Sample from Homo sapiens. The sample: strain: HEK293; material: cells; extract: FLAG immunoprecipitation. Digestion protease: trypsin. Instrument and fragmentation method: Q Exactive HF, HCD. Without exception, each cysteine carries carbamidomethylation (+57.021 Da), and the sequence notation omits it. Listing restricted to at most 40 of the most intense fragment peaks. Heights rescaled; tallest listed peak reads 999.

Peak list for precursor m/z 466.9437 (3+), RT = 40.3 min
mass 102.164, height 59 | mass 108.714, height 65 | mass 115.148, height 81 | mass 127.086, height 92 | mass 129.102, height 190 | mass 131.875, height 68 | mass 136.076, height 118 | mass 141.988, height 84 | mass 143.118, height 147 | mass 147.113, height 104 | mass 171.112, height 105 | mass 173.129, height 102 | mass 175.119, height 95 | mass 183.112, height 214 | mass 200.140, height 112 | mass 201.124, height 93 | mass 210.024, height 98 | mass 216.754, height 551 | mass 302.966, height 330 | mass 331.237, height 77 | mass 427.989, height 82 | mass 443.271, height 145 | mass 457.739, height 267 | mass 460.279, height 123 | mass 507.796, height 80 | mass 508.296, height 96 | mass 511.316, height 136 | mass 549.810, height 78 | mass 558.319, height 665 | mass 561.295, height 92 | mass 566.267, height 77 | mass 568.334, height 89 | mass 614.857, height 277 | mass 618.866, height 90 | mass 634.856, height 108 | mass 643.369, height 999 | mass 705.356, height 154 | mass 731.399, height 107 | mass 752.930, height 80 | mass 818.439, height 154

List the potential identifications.
LGLTEIRKQANR, near certain, 99%

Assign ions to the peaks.
175.119 [y1] | 443.271 [y7^2] | 507.796 [y8^2] | 558.319 [y9^2] | 614.857 [y10^2] | 643.369 [y11^2] | 171.112 [b2] | 549.810 [y9-NH3^2] | 634.856 [y11-NH3^2] | 511.316 [b9-H2O^2] | 143.118 [a2] | 508.296 [y8^2 M+1]

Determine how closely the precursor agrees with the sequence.
The expected m/z is 466.9440, making the error -0.7 ppm.

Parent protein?
U4/U6 small nuclear ribonucleoprotein Prp31 (PRPF31, Q8WWY3), residues 366 to 377.